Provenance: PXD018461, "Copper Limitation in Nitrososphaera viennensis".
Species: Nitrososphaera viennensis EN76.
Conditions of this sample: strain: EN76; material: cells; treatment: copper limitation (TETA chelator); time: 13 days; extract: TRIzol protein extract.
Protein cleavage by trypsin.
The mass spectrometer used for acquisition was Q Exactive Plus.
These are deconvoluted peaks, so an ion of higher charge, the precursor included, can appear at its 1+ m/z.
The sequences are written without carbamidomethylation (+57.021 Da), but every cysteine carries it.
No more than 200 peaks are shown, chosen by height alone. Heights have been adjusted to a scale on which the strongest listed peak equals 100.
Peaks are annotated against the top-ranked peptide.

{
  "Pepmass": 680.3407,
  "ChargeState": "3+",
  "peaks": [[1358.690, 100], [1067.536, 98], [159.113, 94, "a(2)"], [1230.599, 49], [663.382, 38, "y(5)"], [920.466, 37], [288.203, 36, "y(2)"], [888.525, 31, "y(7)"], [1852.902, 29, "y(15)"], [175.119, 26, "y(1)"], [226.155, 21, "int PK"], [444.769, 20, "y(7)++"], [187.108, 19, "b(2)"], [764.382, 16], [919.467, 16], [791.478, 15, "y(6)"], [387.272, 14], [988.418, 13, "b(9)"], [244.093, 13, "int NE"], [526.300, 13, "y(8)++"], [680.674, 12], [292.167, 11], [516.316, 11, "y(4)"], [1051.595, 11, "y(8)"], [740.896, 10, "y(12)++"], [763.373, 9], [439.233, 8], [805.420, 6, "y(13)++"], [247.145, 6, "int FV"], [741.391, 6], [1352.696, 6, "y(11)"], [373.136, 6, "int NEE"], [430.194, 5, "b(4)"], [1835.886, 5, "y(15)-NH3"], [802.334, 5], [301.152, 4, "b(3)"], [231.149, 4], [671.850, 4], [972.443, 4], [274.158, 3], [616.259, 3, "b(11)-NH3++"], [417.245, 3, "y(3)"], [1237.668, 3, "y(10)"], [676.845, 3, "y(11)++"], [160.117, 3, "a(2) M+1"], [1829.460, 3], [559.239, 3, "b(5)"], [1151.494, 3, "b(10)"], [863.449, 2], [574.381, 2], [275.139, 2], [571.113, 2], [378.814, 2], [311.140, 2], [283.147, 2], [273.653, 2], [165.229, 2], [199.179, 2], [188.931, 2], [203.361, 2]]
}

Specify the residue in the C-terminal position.
Arginine (R).

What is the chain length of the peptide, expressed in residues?
17 residues long.

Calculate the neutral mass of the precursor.
In daltons, 2038.000, from (m/z − 1.00728) × 3.

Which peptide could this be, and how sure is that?
SVNEEKDADYPKFVELR
Estimated probability: 0.99

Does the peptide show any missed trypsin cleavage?
After K6 and K12; 2 in total.